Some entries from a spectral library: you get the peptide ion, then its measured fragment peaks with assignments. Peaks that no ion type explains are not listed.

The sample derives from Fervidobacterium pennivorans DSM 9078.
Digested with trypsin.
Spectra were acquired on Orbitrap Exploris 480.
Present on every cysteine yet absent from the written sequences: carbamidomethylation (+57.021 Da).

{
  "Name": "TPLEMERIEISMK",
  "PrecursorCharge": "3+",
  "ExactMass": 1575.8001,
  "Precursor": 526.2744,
  "peaks": [[129.102,100,"y1-H2O"],[130.086,33,"y1-NH3"],[147.113,58,"y1"],[171.113,31,"a2"],[199.108,17,"b2"],[278.154,15,"y2"],[365.185,14,"y3"],[492.589,28,"y12 3+"],[624.312,10,"y10-H2O 2+"],[633.315,43,"y10 2+"],[689.857,57,"y11 2+"],[738.386,20,"y12 2+"]]
}
Probability: 0.99

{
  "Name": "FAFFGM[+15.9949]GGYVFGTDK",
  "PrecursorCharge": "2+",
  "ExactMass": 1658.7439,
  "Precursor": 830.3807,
  "peaks": [[120.081,100,"immonium F"],[129.102,21,"y1-H2O"],[130.086,4,"y1-NH3"],[136.076,17,"immonium Y"],[147.113,10,"y1"],[191.118,19,"a2"],[205.097,3,"internal FG"],[219.113,34,"b2"],[244.130,3,"y2-H2O"],[262.140,5,"y2"],[267.149,15,"internal FF-CO"],[295.145,5,"internal FF"],[363.187,3,"y3"],[366.181,14,"b3"],[420.209,14,"y4"],[549.262,3,"y5-H2O"],[567.276,23,"y5"],[666.347,8,"y6"],[886.427,6,"y8"],[943.451,22,"y9"],[1026.492,5,"y10-CH4SO"],[1083.511,21,"y11-CH4SO"],[1090.490,5,"y10"],[1147.509,22,"y11"],[1230.577,11,"y12-CH4SO"],[1294.572,8,"y12"],[1377.638,3,"y13-CH4SO"]]
}
Probability: 0.99

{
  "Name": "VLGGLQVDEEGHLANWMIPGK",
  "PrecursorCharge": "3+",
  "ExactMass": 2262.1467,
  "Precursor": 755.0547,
  "peaks": [[129.102,9,"y1-H2O"],[130.087,4,"y1-NH3"],[143.118,3,"internal LG-CO"],[147.113,12,"y1"],[155.081,3,"internal PG"],[157.133,4,"internal LA-CO"],[159.091,7,"immonium W"],[171.112,3,"internal LG"],[183.149,4,"internal IP-CO"],[185.129,2,"internal LA"],[185.165,57,"a2"],[186.124,3,"y2-H2O"],[204.134,12,"y2"],[211.143,2,"internal IP"],[213.160,18,"b2"],[228.134,12,"internal QV"],[242.151,4,"internal LQ"],[270.180,3,"b3"],[283.177,6,"y3-H2O"],[301.187,100,"y3"],[327.203,4,"b4"],[341.219,3,"internal LQV"],[356.192,4,"internal GGLQ"],[414.272,7,"y4"],[848.407,2,"y15 2+"],[912.448,2,"y16 2+"],[916.476,4,"y8"],[1026.003,4,"y19 2+"],[1223.642,2,"y11"]]
}
Probability: 0.99

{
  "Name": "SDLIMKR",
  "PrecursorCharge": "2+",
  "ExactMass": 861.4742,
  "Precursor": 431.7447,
  "peaks": [[175.071,26,"a2"],[175.119,47,"y1"],[199.180,19,"internal LI-CO"],[201.123,13,"internal DL-CO"],[203.066,34,"b2"],[227.175,7,"internal LI"],[229.120,5,"internal DL"],[260.142,3,"internal MK"],[274.171,8,"y4 2+"],[286.188,5,"y2-NH3"],[288.155,5,"a3"],[303.214,17,"y2"],[316.150,30,"b3"],[330.715,27,"y5 2+"],[388.228,12,"y6 2+"],[417.230,8,"y3-NH3"],[434.254,100,"y3"],[530.315,6,"y4-NH3"],[547.338,97,"y4"],[660.422,47,"y5"],[775.448,11,"y6"]]
}
Probability: 0.99